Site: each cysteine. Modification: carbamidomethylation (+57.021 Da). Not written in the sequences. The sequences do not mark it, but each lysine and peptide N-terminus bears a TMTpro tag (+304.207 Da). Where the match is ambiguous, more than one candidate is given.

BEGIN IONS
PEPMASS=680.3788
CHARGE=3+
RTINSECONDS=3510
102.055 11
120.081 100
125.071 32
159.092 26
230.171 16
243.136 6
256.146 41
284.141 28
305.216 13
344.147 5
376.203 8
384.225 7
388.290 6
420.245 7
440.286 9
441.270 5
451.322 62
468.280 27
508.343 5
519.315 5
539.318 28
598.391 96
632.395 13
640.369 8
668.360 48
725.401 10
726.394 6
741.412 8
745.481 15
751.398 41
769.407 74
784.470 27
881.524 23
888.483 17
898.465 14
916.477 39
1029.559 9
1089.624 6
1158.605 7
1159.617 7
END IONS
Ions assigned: 451.322 (y1), 598.391 (y2), 784.470 (y3), 881.524 (y4), 441.270 (y4 2+), 468.280 (b1), 539.318 (b2), 668.360 (b3), 769.407 (b4), 916.477 (b5), 1029.559 (b6), 1158.605 (b7), 384.225 (y3-NH3 2+), 751.398 (b4-H2O), 898.465 (b5-H2O), 440.286 (a1), 640.369 (a3), 741.412 (a4), 888.483 (a5), 243.136 (int(LE)), 256.146 (int(PW-CO)), 284.141 (int(PW)), 102.055 (imm(E)), 120.081 (imm(F)), 159.092 (imm(W)), 305.216 (whole tag), 1159.617 (b7 isotope)
Best hit: YAETFLEPWFK
Reliability: 99%
Theoretical neutral mass: 2038.1061 Da
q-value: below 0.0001
Protein's organism: Mus musculus
Measured neutral mass: 2038.115 Da
Order not shown by the fragments: none

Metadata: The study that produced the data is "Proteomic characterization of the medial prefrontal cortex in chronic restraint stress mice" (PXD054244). Sample from Mus musculus. Proteins were subjected to digestion with trypsin. MS/MS acquired on Orbitrap Fusion Lumos.